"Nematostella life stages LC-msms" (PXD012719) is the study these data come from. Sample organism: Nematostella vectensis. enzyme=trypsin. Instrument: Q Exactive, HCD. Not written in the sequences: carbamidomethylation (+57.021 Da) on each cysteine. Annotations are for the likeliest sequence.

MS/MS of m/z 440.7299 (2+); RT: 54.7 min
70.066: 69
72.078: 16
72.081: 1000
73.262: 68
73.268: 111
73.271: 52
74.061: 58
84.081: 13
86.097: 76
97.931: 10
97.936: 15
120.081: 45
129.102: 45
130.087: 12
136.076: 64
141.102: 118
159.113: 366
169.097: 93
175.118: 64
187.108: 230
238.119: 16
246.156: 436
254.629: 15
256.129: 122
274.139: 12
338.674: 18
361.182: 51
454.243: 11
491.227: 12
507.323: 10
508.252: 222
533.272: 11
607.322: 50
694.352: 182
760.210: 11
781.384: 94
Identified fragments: 175.12 (y1 +R); 246.16 (y2 +A); 361.18 (y3 +D); 508.25 (y4 +F); 254.63 (y4(2+)); 607.32 (y5 +V); 694.35 (y6 +S); 781.38 (y7 +S); 187.11 (b2 +VS); 274.14 (b3 +S); 491.23 (y4-NH3); 338.67 (y6-H2O(2+)); 169.10 (b2-H2O); 256.13 (b3-H2O); 159.11 (a2); 72.08 (immonium V); 120.08 (immonium F)
Proposed peptide: VSSVFDAR - confident, 99%
Chemical formula: C38H61N11O13; Precursor mass error: +0.2 ppm; Bonds covered: 7 of 7; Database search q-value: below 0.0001; Protein match: Glyceraldehyde-3-phosphate dehydrogenase (NEMVEDRAFT_v1g243086, A7S5Y2); Observed mass: 879.445 Da